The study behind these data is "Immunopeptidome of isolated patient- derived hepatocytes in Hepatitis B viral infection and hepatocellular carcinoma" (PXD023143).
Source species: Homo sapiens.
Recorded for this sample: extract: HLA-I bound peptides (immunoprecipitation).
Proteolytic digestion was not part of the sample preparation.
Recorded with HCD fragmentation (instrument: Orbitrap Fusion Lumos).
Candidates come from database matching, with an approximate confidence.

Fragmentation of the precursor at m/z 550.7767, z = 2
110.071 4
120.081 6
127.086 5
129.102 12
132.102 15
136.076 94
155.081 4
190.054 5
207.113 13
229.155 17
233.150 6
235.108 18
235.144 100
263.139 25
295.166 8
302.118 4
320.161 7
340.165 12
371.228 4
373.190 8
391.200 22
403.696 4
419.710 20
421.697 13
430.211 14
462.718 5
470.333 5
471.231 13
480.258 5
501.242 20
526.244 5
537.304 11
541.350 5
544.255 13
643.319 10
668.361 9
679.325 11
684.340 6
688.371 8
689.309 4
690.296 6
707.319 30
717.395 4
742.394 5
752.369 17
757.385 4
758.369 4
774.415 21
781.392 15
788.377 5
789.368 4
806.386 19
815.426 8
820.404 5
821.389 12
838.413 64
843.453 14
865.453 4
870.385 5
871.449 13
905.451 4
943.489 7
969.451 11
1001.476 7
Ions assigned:
- 127.086: internal-GP-CO
- 132.102: y1+
- 136.076: Imm-Y
- 155.081: internal-GP
- 235.144: a2+
- 263.139: b2+
- 295.166: y2+
- 302.118: internal-GPM[Oxidation]
- 320.161: b3+
- 373.190: internal-PM[Oxidation]K
- 391.200: y6++
- 403.696: b7++
- 419.710: y7++
- 430.211: internal-GPM[Oxidation]K
- 501.242: y8++
- 537.304: y4+
- 684.340: y5+
- 717.395: y6-CH4SO+
- 742.394: b7-CH4SO+
- 774.415: y7-CH4SO+
- 781.392: y6+
- 788.377: b7-H2O+
- 789.368: b7-NH3+
- 806.386: b7+
- 821.389: y7-NH3+
- 838.413: y7+
- 905.451: b8-CH4SO+
- 969.451: b8+
- 1001.476: y8+
Interpretation: VYGPM[Oxidation]KNYL (confidence 99%)
Theoretical neutral mass: 1099.5372 Da; Precursor error: +1.5 ppm; From protein: Aminopeptidase N (ANPEP, P15144); Species: Homo sapiens; Residues whose order the peaks leave open: K6-N7